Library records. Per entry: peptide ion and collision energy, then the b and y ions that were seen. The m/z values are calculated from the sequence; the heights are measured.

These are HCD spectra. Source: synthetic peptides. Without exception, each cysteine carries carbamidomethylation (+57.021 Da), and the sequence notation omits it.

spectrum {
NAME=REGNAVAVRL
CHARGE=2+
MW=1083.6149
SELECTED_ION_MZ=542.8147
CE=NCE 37
m/z  Abundance [%]  Annotation
132.102  11  y1
264.630  4  b5 2+
286.151  10  b2
288.203  8  y2
314.164  11  b6 2+
343.172  5  b3
387.271  5  y3
457.215  12  b4
458.309  12  y4
464.764  2  y9 2+
477.267  43  b9 2+
528.253  68  b5
557.377  13  y5
627.321  62  b6
628.414  12  y6
698.358  100  b7
742.457  7  y7
797.426  50  b8
799.478  44  y8
928.521  42  y9
}

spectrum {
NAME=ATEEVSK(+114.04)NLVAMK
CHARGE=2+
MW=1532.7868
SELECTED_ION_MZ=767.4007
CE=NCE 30
m/z  Abundance [%]  Annotation
147.113  25  y1
173.092  17  b2
278.153  27  y2
302.135  10  b3
349.190  60  y3
431.177  39  b4
448.259  22  y4
502.781  6  y8 2+
530.246  10  b5
552.316  12  y9 2+
561.343  10  y5
616.837  6  y10 2+
675.386  28  y6
681.358  12  y11 2+
731.882  9  y12 2+
859.416  6  b7
917.524  23  y7
973.458  3  b8
1004.556  100  y8
1086.543  9  b9
1103.624  42  y9
1185.611  4  b10
1232.667  19  y10
1256.648  3  b11
1361.709  12  y11
1387.689  3  b12
}

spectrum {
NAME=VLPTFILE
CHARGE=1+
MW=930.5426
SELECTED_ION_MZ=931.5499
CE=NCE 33
m/z  Abundance [%]  Annotation
148.060  2  y1
213.160  23  b2
261.145  20  y2
310.213  6  b3
411.260  12  b4
521.297  9  y4
558.329  100  b5
671.413  56  b6
719.397  74  y6
784.497  4  b7
832.482  6  y7
}

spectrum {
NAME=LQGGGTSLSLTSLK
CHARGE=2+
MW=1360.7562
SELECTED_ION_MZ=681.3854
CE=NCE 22
m/z  Abundance [%]  Annotation
147.113  2  y1
242.150  65  b2
260.197  1  y2
299.171  6  b3
347.229  4  y3
356.193  2  b4
413.214  1  b5
448.277  4  y4
514.262  2  b6
560.814  2  y12 2+
561.361  1  y5
624.843  18  y13 2+
648.393  8  y6
714.378  2  b8
761.477  4  y7
848.509  10  y8
914.494  1  b10
949.556  4  y9
1006.578  5  y10
1015.542  1  b11
1063.599  8  y11
1120.621  100  y12
}

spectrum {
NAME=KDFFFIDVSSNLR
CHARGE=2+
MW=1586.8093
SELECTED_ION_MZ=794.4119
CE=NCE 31
m/z  Abundance [%]  Annotation
175.119  23  y1
244.129  22  b2
391.198  42  b3
538.266  19  b4
576.310  31  y5
675.378  59  y6
790.405  86  y7
903.489  93  y8
913.445  21  b7
1050.558  100  y9
1197.626  62  y10
1344.695  38  y11
1459.722  48  y12
}

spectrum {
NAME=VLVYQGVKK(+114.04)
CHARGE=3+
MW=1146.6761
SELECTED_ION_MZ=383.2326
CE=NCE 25
m/z  Abundance [%]  Annotation
213.160  96  b2
244.663  1  y3 2+
261.156  11  y1
312.228  7  b3
337.203  9  y5 2+
389.251  24  y2
418.735  36  y6 2+
468.269  11  y7 2+
475.292  1  b4
488.319  41  y3
524.811  5  y8 2+
545.341  100  y4
660.372  1  b6
673.399  46  y5
836.462  52  y6
935.531  4  y7
}

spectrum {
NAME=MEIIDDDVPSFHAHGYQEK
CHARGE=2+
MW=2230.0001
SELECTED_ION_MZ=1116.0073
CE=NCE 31
m/z  Abundance [%]  Annotation
147.113  2  y1
261.090  100  b2
276.155  4  y2
374.174  65  b3
404.214  6  y3
487.258  9  b4
567.277  5  y4
602.285  7  b5
624.299  19  y5
650.807  13  y11 2+
700.341  6  y12 2+
717.312  3  b6
757.855  3  y13 2+
761.358  25  y6
815.368  7  y14 2+
832.395  23  y7
872.882  4  y15 2+
914.404  2  b16 2+
929.424  7  y16 2+
931.408  3  b8
969.454  15  y8
985.966  5  y17 2+
1042.955  1  b18 2+
1116.522  49  y9
1203.554  6  y10
1300.607  86  y11
1399.675  13  y12
1470.657  3  b13
1514.702  7  y13
1607.716  2  b14
1629.729  5  y14
1744.756  12  y15
1857.840  4  y16
}

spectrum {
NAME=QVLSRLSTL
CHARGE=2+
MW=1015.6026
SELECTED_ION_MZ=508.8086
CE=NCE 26
m/z  Abundance [%]  Annotation
132.102  21  y1
228.134  19  b2
233.150  22  y2
320.182  3  y3
341.218  4  b3
395.245  10  y7 2+
433.266  1  y4
443.261  6  b8 2+
444.779  6  y8 2+
589.367  8  y5
676.399  45  y6
697.436  3  b6
784.468  5  b7
789.483  100  y7
885.515  2  b8
888.551  7  y8
}

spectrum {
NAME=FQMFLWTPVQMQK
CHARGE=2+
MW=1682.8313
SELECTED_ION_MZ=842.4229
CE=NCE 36
m/z  Abundance [%]  Annotation
147.113  4  y1
275.171  6  y2
276.134  100  b2
406.212  17  y3
407.175  29  b3
534.270  18  y4
554.243  2  b4
633.339  4  y5
667.327  3  b5
730.392  73  y6
831.439  27  y7
853.407  1  b6
1017.519  13  y8
1130.603  8  y9
1277.671  5  y10
1408.712  2  y11
}

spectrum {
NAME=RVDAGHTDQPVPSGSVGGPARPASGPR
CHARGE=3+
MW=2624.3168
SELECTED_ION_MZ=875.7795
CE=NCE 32
m/z  Abundance [%]  Annotation
371.204  30  b3
490.731  30  b9 2+
539.257  10  b10 2+
584.315  10  y6
588.791  10  b11 2+
852.396  80  b8
887.471  100  y19 2+
1128.067  30  y24 2+
}

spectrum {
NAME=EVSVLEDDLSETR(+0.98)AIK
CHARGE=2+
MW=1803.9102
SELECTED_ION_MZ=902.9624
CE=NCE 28
m/z  Abundance [%]  Annotation
147.113  14  y1
229.118  29  b2
316.150  42  b3
331.234  27  y3
415.219  33  b4
528.303  10  b5
589.367  10  y5
805.441  59  y7
918.525  26  y8
1033.552  33  y9
1148.579  87  y10
1277.622  100  y11
1390.706  75  y12
1576.807  11  y14
}